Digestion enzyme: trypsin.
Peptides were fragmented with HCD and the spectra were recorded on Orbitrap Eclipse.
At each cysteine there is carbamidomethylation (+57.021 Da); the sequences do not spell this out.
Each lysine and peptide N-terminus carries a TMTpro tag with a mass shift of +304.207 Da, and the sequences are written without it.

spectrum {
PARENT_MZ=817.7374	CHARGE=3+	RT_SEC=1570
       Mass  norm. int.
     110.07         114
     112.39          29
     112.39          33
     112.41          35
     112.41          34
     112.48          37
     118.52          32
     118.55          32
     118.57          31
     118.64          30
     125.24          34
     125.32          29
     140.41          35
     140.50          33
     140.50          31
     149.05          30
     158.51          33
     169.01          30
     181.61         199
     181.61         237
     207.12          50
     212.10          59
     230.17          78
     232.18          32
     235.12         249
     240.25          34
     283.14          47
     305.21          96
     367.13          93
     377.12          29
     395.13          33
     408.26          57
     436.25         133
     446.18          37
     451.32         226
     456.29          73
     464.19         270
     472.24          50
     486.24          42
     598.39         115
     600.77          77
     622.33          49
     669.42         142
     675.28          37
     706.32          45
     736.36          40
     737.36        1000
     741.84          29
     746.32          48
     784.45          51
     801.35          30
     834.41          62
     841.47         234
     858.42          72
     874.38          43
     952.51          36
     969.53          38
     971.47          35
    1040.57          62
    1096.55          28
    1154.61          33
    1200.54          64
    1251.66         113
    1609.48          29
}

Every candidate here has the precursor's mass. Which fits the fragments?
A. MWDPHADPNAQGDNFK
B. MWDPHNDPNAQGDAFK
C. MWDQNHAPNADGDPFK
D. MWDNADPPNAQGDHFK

Answer: B
Matches among the b and y ions: 8 for A, 19 for B, 5 for C and 5 for D.

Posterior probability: 99%
Fragment matches:
ion	m/z
immonium H	110.07
PH-28 internal	207.12
PN internal	212.10
PH internal	235.12
PNA internal	283.14
cleaved tag	305.21
HND internal	367.13
a1	408.26
b1	436.25
y1	451.32
DPHN internal	464.19
b5^2	486.24
y2	598.39
b7^2	600.77
b2	622.33
y3	669.42
PHNDPN internal	675.28
b9^2	706.32
b3	737.36
b10^2	741.84
y4	784.45
b4	834.41
y5	841.47
y6-17	952.51
y6	969.53
b5	971.47
y7	1040.57
y8	1154.61
b7	1200.54
y9	1251.66